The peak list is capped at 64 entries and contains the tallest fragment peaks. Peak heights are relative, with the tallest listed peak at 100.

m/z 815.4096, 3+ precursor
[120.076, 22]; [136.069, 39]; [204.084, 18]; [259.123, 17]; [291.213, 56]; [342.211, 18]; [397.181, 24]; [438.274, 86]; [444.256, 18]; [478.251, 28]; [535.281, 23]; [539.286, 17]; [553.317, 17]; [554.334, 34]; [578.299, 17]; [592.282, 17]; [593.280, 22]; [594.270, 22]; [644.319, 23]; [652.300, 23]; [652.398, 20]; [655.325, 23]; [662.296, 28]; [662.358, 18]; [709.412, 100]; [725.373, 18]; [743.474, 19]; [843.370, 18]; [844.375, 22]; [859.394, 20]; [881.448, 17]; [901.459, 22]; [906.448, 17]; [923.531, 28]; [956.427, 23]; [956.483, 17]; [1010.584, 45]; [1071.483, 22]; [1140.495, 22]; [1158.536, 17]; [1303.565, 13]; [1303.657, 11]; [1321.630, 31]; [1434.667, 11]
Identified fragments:
| m/z | ion |
|---|---|
| 291.213 | y1 |
| 553.317 | y3 |
| 652.398 | y4 |
| 709.412 | y5 |
| 923.531 | y7 |
| 1010.584 | y8 |
| 478.251 | b3 |
| 593.280 | b4 |
| 843.370 | b6 |
| 1071.483 | b8 |
| 1158.536 | b9 |
| 1434.667 | b11 |
| 662.296 | b5-H2O |
| 1140.495 | b9-H2O |
| 1303.565 | b10-H2O |
ID: (itraq4)-FADDSYLDSYISTIGVDFK(itraq4) (almost certain, 99%)
Formula: C107[13C]6H166N22[15N]2O36 | Intensity explained: 40% | Backbone bonds with an ion: 11 of 18 | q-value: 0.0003 | Residues whose order the peaks leave open: F1-D3, S5-Y6, L7-D8, Y10-I11, T13-I14, D17-F18

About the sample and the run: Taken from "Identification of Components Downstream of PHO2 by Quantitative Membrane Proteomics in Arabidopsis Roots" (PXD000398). This one is from Arabidopsis thaliana. The study searched for proteins downstream of the ubiquitin-conjugating enzyme PHO2 in Arabidopsis roots. It used iTRAQ-labelled quantitative membrane proteomics, comparing wild type and the pho2 mutant under two phosphate growth conditions, with SCX-fractionated replicate sets. Digestion of the proteins employed trypsin. Instrument of acquisition: TripleTOF 5600.